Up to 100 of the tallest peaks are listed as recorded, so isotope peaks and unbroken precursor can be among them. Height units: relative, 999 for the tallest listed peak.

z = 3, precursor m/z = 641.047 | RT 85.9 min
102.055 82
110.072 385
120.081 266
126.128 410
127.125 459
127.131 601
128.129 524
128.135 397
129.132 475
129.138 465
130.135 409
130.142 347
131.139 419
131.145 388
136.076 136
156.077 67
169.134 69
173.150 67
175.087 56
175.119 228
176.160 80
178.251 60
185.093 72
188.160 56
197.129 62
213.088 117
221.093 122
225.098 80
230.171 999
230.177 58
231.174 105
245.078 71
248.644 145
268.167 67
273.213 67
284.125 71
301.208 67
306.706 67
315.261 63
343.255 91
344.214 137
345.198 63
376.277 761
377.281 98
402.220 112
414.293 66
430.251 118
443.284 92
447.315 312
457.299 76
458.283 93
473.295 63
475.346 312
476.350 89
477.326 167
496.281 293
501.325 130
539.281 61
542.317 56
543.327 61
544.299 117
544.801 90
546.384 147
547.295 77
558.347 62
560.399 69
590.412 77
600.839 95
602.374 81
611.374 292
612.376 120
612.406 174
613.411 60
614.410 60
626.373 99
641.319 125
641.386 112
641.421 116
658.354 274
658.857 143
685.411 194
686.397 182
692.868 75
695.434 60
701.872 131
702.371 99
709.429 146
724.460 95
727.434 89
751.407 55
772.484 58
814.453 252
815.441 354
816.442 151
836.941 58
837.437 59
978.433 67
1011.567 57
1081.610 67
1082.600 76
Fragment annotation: 102.055 imm. E, 110.072 imm. H, 126.128 reporter ion, 127.125 reporter ion, 127.131 reporter ion, 128.129 reporter ion, 128.135 reporter ion, 129.132 reporter ion, 129.138 reporter ion, 130.135 reporter ion, 130.142 reporter ion, 131.139 reporter ion, 131.145 reporter ion, 230.171 intact tag, 231.174 intact tag M+1, 268.167 int(PVA), 306.706 y(3)^2, 345.198 b(1), 376.277 y(1), 377.281 y(1) M+1, 458.283 b(2), 475.346 y(2), 476.350 y(2) M+1, 612.406 y(3), 613.411 y(3) M+1, 686.397 b(4), 709.429 y(4)-NH3, 815.441 b(5), 816.442 b(5) M+1, 1011.567 b(7), 1082.600 b(8)
Candidate: (tmt)-N(deam)LIDEPVAINHVK(tmt)
Match probability: 70%
Runners-up: (tmt)-NLIDEPVAIN(deam)HVK(tmt) (10%); none of these (20%)

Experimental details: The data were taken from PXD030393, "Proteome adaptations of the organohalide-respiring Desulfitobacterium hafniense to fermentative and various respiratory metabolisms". Taxonomy: Desulfitobacterium hafniense DCB-2. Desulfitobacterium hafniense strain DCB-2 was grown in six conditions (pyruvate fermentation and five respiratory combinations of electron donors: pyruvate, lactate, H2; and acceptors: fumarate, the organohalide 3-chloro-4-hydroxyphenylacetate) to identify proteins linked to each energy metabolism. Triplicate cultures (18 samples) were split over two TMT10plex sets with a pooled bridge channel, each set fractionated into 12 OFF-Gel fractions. The protease used was trypsin. The mass spectrometer used was Orbitrap Fusion Lumos, with HCD as the fragmentation method.